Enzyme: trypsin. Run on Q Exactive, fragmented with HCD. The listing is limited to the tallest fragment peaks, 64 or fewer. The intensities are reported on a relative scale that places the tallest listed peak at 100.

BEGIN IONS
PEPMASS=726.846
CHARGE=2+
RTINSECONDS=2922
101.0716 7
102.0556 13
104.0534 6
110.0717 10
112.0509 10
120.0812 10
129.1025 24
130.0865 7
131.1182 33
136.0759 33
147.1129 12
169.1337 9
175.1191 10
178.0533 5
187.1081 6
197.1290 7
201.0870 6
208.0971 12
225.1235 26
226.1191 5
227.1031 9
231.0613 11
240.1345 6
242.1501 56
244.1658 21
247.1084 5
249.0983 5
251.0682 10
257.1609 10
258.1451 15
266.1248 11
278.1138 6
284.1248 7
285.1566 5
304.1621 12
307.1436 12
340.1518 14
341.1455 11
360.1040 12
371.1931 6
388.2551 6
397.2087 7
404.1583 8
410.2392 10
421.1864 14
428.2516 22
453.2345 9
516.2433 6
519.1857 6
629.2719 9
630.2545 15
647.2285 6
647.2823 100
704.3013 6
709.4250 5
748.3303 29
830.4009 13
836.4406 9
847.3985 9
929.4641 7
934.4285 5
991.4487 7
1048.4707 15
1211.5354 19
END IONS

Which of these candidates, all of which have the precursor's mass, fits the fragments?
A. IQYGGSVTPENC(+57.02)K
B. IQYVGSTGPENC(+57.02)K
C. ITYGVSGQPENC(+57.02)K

A, i.e. IQYGGSVTPENC(+57.02)K. Ion types: b and y; matched: 11 for A, 8 for B and 4 for C.

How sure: high, 99%
Peak labels: 101.07 = immonium Q, 102.06 = immonium E, 129.10 = y1-H2O, 130.09 = y1-NH3, 136.08 = immonium Y, 147.11 = y1, 187.11 = int(SV), 225.12 = b2-NH3, 227.10 = int(PE), 242.15 = b2, 278.11 = int(YGG), 307.14 = y2, 341.15 = int(PEN), 404.16 = y3-NH3, 421.19 = y3, 629.27 = y5-H2O, 630.25 = y5-NH3, 647.28 = y5, 748.33 = y6, 847.40 = y7, 934.43 = y8, 991.45 = y9, 1048.47 = y10, 1211.54 = y11